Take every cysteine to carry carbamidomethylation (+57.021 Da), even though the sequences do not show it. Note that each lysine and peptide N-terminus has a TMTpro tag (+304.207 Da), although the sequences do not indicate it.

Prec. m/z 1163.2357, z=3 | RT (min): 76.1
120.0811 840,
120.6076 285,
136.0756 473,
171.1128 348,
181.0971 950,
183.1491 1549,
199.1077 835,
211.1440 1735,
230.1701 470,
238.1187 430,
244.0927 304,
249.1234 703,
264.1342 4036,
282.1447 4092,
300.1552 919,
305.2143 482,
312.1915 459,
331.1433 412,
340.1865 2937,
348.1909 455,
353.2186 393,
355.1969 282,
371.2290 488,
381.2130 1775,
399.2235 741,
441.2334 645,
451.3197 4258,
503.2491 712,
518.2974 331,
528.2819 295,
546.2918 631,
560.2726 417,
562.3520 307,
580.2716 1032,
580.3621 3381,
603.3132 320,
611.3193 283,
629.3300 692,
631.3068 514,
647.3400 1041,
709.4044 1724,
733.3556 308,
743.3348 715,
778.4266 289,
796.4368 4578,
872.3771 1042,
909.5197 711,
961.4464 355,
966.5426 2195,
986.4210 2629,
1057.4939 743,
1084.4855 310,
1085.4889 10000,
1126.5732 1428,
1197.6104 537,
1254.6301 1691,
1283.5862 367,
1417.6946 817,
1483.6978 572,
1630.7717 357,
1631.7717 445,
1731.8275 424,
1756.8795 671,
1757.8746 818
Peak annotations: {"451.3197": "y1", "580.3621": "y2", "709.4044": "y3", "796.4368": "y4", "909.5197": "y5", "966.5426": "y6", "1126.5732": "y7", "1197.6104": "y8", "1254.6301": "y9", "1417.6946": "y10", "1756.8795": "y13", "580.2716": "b2", "743.3348": "b3", "872.3771": "b4", "986.4210": "b5", "1085.4889": "b6", "1283.5862": "b8", "1483.6978": "b10", "1630.7717": "b11", "1731.8275": "b12", "562.3520": "y2-H2O", "778.4266": "y4-H2O", "1057.4939": "a6", "171.1128": "internal GL", "181.0971": "internal PT-H2O", "183.1491": "internal PL-CO", "199.1077": "internal PT", "211.1440": "internal PL", "244.0927": "internal EN", "249.1234": "internal FT", "282.1447": "internal PTT-H2O", "300.1552": "internal PTT", "312.1915": "internal TPL", "331.1433": "internal CGL", "340.1865": "internal PLE", "348.1909": "internal TVF", "399.2235": "internal VPTT", "441.2334": "internal TPLE", "503.2491": "internal PLEY", "546.2918": "internal PTTVF", "560.2726": "internal PLEYG", "631.3068": "internal PLEYGA", "647.3400": "internal PTTVFT", "120.0811": "imm(F)", "136.0756": "imm(Y)", "305.2143": "tag ion", "1631.7717": "b11 isotope", "1757.8746": "y13 isotope"}
First choice: CDYENVPTTVFTPLEYGACGLSEEK (99%)
PTMs: only the fixed ones
Elemental formula: C141[13C]14H237N31[15N]4O51S2
Calculated monoisotopic mass: 3486.6820 Da
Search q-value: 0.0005
Protein: Thioredoxin reductase 1, cytoplasmic (TXNRD1, Q16881)
Taxon: Homo sapiens
Order taken from the database: C1-D2, P7-T8, T9-V10, P13-E15

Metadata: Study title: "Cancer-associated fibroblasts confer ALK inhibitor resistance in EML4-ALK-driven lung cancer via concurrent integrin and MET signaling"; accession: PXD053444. Source organism: Homo sapiens. Proteolytic enzyme: trypsin. Measured on Q Exactive (HCD).